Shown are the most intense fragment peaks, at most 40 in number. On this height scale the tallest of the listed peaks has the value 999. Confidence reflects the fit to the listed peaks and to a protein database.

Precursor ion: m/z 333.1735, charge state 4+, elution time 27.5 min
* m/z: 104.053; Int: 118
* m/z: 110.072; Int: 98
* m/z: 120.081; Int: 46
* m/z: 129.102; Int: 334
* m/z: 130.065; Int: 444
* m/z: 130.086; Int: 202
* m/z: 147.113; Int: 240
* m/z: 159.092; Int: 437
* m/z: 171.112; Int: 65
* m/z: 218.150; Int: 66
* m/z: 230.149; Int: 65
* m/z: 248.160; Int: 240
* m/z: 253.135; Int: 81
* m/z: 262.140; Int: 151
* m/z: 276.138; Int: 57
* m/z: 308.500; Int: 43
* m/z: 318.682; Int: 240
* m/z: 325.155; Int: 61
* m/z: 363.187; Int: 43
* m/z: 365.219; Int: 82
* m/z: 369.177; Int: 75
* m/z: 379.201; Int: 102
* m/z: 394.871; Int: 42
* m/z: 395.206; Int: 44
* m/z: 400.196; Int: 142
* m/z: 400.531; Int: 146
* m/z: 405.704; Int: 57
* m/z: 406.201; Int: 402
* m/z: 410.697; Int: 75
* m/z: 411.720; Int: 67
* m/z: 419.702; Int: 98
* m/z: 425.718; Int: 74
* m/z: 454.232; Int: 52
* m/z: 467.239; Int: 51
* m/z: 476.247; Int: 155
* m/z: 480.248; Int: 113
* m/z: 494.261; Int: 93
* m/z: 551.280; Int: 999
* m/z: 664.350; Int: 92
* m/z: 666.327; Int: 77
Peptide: LERQHWTMTK (prob. 99%)
Mods: none | Calculated mass: 1328.6659 Da | Matched intensity: 48% | Bond coverage: 7 of 9 | Precursor neutral mass: 1328.665 Da | Order not shown by the fragments: R3-H5
Peaks accounted for: immonium W at 159.092, y9^3 at 406.201, y1-H2O at 129.102, y1 at 147.113, y2 at 248.160, y1-NH3 at 130.086, b7^2 at 476.247, immonium M at 104.053, y4 at 480.248, y3 at 379.201, immonium H at 110.072, b5 at 664.350, y5 at 666.327, b6^2 at 425.718, y2-H2O at 230.149, y5-NH3^2 at 325.155, b7-H2O^2 at 467.239, y8^3 at 363.187

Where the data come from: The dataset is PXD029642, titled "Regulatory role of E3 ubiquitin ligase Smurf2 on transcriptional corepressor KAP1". Taxon: Homo sapiens. Sample conditions: strain: HEK293T; material: cells; genotype: FLAG-KAP1 overexpression. The digestion used trypsin. MS/MS on Q Exactive, fragmentation by HCD.